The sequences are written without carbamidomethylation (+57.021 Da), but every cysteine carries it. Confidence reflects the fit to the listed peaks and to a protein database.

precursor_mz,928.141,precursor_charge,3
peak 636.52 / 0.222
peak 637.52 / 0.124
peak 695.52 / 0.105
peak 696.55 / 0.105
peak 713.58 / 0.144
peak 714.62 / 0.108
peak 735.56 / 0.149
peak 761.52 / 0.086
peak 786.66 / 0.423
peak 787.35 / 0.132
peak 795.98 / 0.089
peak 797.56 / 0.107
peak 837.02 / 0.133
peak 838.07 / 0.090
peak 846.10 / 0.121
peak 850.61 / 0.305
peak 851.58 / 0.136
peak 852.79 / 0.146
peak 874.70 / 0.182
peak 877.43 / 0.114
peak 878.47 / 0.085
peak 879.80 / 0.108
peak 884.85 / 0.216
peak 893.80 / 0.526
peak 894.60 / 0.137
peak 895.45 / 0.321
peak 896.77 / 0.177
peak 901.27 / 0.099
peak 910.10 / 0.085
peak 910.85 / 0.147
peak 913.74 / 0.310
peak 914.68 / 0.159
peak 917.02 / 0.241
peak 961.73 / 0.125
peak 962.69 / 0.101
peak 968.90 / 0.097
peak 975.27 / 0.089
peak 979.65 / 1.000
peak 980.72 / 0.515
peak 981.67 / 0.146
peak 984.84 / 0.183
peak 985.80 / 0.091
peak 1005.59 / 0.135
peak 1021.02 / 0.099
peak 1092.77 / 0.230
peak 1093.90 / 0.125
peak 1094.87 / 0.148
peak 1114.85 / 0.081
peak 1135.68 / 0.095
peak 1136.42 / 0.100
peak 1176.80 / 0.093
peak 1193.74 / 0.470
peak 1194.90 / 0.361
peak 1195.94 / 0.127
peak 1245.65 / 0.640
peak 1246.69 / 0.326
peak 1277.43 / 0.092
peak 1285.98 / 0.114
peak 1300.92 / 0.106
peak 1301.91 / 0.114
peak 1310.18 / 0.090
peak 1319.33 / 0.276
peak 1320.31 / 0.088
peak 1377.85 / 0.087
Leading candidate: VLDANTVTVAFDETITLEDVDNLFK
Conf.: near certain, 99%
Molecular formula: C124H196N28O44; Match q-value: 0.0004; Observed mass: 2781.401 Da
Ions assigned: y5 (636.52), b7-H2O or y12-H2O++ (695.52), b7 (713.58), y6 (735.56), b15-H2O++ (786.66), b8-NH3 (797.56), b16++ (846.10), y7 (850.61), y7 iso1 (851.58), b17-H2O++ (893.80), b9 (913.74), b9 iso1 (914.68), y8 (979.65), y8 iso1 (980.72), y9 (1092.77), y9 iso1 (1093.90), y20++ (1135.68), y10 (1193.74), y10 iso1 (1194.90), y23++ (1285.98)

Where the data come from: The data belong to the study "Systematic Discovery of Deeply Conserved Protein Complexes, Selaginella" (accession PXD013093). The sample under study is from Selaginella moellendorffii. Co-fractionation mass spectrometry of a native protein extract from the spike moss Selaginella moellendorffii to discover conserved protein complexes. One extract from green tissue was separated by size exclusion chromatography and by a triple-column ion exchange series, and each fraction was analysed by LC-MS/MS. Recorded for this sample: run type: fraction series; material: green tissue; extract: native protein extract, size exclusion chromatography; fraction: SEC fraction 33. Digested with trypsin. Instrument for these spectra: Orbitrap Fusion Lumos. The fragment scans are low resolution (about ±0.5 m/z).